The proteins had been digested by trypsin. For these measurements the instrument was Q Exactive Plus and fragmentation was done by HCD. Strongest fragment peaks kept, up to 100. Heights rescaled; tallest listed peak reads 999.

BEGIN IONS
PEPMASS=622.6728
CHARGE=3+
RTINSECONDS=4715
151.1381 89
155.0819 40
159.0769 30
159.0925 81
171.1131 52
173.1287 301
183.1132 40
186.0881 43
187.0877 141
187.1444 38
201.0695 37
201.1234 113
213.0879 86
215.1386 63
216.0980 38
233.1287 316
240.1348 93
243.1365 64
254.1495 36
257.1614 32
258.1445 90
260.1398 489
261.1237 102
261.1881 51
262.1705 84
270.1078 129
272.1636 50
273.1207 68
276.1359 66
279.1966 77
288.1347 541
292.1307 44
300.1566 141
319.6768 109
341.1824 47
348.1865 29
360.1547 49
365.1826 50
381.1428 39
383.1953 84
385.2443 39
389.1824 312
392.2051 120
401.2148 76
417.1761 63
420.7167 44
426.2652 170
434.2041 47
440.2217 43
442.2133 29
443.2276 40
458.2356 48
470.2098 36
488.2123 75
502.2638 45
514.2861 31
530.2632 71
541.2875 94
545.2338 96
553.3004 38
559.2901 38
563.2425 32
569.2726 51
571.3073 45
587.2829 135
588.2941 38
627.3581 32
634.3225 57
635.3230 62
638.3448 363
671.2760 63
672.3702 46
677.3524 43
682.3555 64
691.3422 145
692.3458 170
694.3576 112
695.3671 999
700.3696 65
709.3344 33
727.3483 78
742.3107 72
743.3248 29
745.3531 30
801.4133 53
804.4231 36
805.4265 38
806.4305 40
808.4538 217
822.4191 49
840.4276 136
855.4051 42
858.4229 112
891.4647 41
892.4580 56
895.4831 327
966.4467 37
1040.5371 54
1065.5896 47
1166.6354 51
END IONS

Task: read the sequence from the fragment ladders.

Taking the precursor at m/z 622.6728 with its charge of 3+, we get a neutral mass of 1864.997 Da.

Stepping through the y ions from the C-terminus, beginning from water plus a proton (19.018):
y1 151.1381: +132.1203 = K(+4.03)
y2 279.1966: +128.0585 = Q
y3 426.2652: +147.0686 = F
y4 541.2875: +115.0223 = D
y5 638.3448: +97.0573 = P
y6 695.3671: +57.0223 = G
y7 808.4538: +113.0867 = L/I
y8 895.4831: +87.0293 = S
y10 1065.5896: +170.1065 = a mass that would fit A + V, or G + L/I
y11 1166.6354: +101.0458 = T
Subtracting the last y ion from MH+: 699.37 = a gap that this step does not resolve

The b series is read from the N-terminus and starts from a proton (1.007):
b2 288.1347: +287.1274 = a mass that would fit M + R, or T + W
b3 401.2148: +113.0801 = L/I
b4 530.2632: +129.0484 = E
b5 587.2829: +57.0197 = G
b6 700.3696: +113.0867 = L/I
b7 801.4133: +101.0437 = T

These singly charged ions give only part of the sequence: <gap 287.1274>LEGLT<gap 170.1065>SLGPDFQK[Label:2H(4)]. Each L may be isoleucine.

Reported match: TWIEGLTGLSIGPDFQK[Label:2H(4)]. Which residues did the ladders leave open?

TW accounts for the 287.1274 gap (calc. 287.127).
GL accounts for the 170.1065 gap (calc. 170.106).
Total: 1864.987 Da calculated, 1864.997 Da from the precursor.

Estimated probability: 99%
Marked peaks:
  151.14 y1
  279.20 y2
  426.27 y3
  541.29 y4
  638.34 y5
  319.68 y5(2+)
  695.37 y6
  348.19 y6(2+)
  808.45 y7
  895.48 y8
  1065.59 y10
  1166.64 y11
  288.13 b2
  401.21 b3
  530.26 b4
  587.28 b5
  700.37 b6
  801.41 b7
  261.19 y2-18
  262.17 y2-17
  677.35 y6-18
  569.27 b5-18
  682.36 b6-18
  840.43 b8-18
  1040.54 b10-18
  260.14 a2
  502.26 a4
  559.29 a5
  672.37 a6
  155.08 internal GP
  159.08 internal TG
  171.11 internal GL
  173.13 internal LS-28
  183.11 internal LS-18
  187.14 internal LT-28
  201.12 internal LS
  213.09 internal PD
  215.14 internal LT
  240.13 internal GLS-18
  243.14 internal IE
  258.14 internal GLS
  270.11 internal GPD
  276.14 internal FQ
  300.16 internal IEG
  360.15 internal PDF
  383.20 internal IGPD
  385.24 internal LTGL
  417.18 internal GPDF
  488.21 internal PDFQ
  159.09 Imm-W